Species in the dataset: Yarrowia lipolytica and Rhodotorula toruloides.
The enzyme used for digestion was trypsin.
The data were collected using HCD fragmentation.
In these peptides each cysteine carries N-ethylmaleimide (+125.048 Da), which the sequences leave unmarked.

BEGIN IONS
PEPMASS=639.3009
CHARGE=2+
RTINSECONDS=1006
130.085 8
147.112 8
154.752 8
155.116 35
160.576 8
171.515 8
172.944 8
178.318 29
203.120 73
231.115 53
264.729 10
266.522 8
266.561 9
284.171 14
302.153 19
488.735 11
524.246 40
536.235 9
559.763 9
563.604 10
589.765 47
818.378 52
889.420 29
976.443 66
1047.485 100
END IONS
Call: VMASAGQEGYHK
Certainty: almost certain
PTMs: none | Bonds covered: 7 of 11 | Source protein: rRNA adenine N(6)-methyltransferase (FGENESH: predicted gene_16.130, A0A0K3CQG8) | Residues: 244-255 | Taxon: Rhodotorula toruloides | Order not fixed by the main ion series: G6-Y10
Peaks accounted for: y1 at 147.112, y2 at 284.171, y7 at 818.378, y8 at 889.420, y9 at 976.443, y10 at 1047.485, y10++ at 524.246, y11++ at 589.765, b2 at 231.115, b3 at 302.153, y1-NH3 at 130.085, a2 at 203.120